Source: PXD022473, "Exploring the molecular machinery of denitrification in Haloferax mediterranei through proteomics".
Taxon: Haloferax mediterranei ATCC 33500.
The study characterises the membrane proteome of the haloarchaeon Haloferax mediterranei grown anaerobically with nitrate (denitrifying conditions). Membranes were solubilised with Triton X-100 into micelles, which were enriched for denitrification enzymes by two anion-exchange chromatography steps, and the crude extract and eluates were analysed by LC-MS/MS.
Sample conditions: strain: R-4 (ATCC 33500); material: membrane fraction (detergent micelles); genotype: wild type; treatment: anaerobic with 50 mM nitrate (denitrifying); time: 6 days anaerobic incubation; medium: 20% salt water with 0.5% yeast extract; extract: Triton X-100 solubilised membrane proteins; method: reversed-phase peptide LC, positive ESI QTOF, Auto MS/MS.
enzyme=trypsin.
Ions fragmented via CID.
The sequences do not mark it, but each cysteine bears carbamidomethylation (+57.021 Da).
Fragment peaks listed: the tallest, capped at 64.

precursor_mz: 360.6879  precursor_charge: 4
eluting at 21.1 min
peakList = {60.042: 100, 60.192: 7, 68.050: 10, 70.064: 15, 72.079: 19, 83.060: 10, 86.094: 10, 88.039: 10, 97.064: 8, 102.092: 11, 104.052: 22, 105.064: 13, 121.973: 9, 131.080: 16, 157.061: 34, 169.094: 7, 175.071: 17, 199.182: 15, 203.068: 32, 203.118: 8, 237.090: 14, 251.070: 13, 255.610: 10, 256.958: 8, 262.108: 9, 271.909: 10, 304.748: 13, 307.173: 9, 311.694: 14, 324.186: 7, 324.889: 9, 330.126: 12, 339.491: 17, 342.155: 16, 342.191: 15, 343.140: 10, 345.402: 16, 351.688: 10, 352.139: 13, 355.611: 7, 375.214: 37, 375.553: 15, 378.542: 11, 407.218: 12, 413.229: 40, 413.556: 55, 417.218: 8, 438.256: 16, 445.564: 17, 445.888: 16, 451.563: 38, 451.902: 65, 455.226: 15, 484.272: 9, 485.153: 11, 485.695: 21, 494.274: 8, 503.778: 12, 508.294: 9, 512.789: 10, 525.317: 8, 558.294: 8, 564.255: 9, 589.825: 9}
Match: SDDVMNRPPRPR
P(correct): 0.90
Modified residues: none | Mass error: +8.7 ppm | Explained intensity: 24% | Backbone bonds with an ion: 4 of 11 | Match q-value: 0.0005 | Order not shown by the fragments: D3-R7, P9-R12
Assigned peaks:
- P immonium, 70.064
- V immonium, 72.079
- D immonium, 88.039
- M immonium, 104.052
- a2, 175.071
- b2, 203.068
- y5^2+, 311.694
- y10^3+, 413.229
- y7-NH3^2+, 438.256
- y11^3+, 451.563
- y8-NH3^2+, 503.778
- y4-NH3, 508.294
- y4, 525.317